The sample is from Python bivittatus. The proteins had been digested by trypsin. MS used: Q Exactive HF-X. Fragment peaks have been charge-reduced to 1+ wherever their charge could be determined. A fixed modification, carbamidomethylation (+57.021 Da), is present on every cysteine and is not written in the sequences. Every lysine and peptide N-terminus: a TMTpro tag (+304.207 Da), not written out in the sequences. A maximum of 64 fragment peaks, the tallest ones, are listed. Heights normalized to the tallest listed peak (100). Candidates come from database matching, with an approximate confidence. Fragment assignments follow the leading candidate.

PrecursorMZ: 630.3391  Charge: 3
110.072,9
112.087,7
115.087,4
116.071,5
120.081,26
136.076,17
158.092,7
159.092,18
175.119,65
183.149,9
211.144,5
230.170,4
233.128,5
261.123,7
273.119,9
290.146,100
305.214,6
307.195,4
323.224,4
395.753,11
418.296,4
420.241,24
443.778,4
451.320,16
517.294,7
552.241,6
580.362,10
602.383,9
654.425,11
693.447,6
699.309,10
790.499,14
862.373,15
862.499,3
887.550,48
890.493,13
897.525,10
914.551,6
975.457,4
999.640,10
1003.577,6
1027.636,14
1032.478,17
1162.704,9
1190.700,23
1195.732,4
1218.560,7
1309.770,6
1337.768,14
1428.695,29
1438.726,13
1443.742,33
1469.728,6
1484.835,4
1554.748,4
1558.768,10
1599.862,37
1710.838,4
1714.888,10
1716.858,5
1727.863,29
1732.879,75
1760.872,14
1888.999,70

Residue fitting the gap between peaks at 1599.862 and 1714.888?
It works out to 115.026, which fits aspartate (D) (residue mass 115.027).

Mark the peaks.
y1 +R	175.12
y2 +D	290.15
y4 +FD	552.24
y5 +F	699.31
y6 +Y	862.37
y7 +L	975.46
y8 +G	1032.48
y9 +W	1218.56
y11 +PL	1428.70
b5	914.55
b6 +L	1027.64
b7 +Y	1190.70
b8 +F	1337.77
b9 +F	1484.84
b10 +D	1599.86
b11 +D	1714.89
y1-NH3	158.09
y2-NH3	273.12
b3-NH3	654.43
b5-NH3	897.53
a6	999.64
a7	1162.70
a8	1309.77
precursor	1889.00
PL-CO internal	183.15
PL internal	211.14
imm(R-NH3)	112.09
imm(F)	120.08
imm(Y)	136.08
imm(W)	159.09
cleaved tag	305.21

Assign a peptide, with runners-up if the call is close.
RPLWGLYFFDDR, almost certain, 99%

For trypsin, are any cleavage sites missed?
No missed cleavages.